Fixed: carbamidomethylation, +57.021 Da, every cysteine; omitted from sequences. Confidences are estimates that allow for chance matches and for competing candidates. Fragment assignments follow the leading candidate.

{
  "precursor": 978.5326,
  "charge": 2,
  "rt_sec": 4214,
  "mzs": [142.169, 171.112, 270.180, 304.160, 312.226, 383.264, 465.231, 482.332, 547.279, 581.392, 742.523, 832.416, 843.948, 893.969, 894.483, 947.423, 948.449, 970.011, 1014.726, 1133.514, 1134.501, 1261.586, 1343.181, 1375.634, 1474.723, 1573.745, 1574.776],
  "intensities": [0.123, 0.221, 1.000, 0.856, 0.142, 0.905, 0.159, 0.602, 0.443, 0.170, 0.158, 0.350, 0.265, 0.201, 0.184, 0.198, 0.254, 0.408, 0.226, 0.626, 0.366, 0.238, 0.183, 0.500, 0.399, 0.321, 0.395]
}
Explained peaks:
y2	304.16
y4	547.28
y7	832.42
y9	1133.51
y12	1474.72
y14++	843.95
b2	171.11
b3	270.18
b4	383.26
b5	482.33
b6	581.39
parent-NH3++	970.01
internal VVI	312.23
Candidate: AVVIVVNKWDAVDKDER
Conf.: almost certain, 99%
Modified residues: none
Theoretical neutral mass: 1955.0476 Da
Precursor error: +1.5 ppm
Bond coverage: 9 of 16
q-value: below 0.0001
Protein match: GTPase Der (engA, A0ABN3ZB85)
Taxon: Bacillus atrophaeus
Observed mass: 1955.051 Da
Order not fixed by the main ion series: A1-V2, N7-K8, W9-D10, A11-D13, K14-D15, E16-R17

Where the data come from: Source organism: Bacillus atrophaeus ATCC 9372. Sample conditions: strain: ATCC 9372; material: spores; extract: SDS-PAGE single band, trypsin digest. Enzymatic digestion was performed using trypsin. Which instrument? Q Exactive HF.